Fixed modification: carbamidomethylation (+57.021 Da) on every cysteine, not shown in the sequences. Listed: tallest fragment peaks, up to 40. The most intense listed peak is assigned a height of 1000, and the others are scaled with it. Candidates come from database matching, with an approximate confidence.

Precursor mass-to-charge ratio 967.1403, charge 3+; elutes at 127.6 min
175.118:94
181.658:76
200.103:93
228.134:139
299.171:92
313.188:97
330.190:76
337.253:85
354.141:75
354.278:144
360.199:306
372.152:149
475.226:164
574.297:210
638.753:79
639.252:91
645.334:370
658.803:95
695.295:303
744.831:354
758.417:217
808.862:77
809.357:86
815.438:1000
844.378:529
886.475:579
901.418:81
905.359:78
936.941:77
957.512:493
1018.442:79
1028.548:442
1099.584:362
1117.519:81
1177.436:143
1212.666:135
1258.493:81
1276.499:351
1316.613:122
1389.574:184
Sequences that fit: {"ADGQPFSDDDEVLVQALAAAAGIAVDNAR": 0.99}
Formula: C123H195N35O46 | Calculated monoisotopic mass: 2898.3995 Da | Mass error: -0.2 ppm | Bond coverage: 16 of 28 | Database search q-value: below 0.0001 | Protein's organism: Mycobacterium tuberculosis | Precursor neutral mass: 2898.399 Da | Order not fixed by the main ion series: A1-Q4, P5-E11, V14-A16, N27-A28
Peaks accounted for: y1 at 175.118 | y3 at 360.199 | y4 at 475.226 | y5 at 574.297 | y6 at 645.334 | y7 at 758.417 | y8 at 815.438 | y9 at 886.475 | y10 at 957.512 | y11 at 1028.548 | y12 at 1099.584 | y13 at 1212.666 | b4 at 372.152 | b11 at 1177.436 | b12 at 1276.499 | b13 at 1389.574 | b4-18 at 354.141 | b12-18 at 1258.493 | int. QA at 200.103 | int. VQ at 228.134 | int. VQA at 299.171 | int. QAL at 313.188

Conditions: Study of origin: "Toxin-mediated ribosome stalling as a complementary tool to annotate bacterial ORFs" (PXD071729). Material from Mycobacterium tuberculosis H37Rv was analysed. Digestion was done with trypsin. The measurements were made on Orbitrap Eclipse.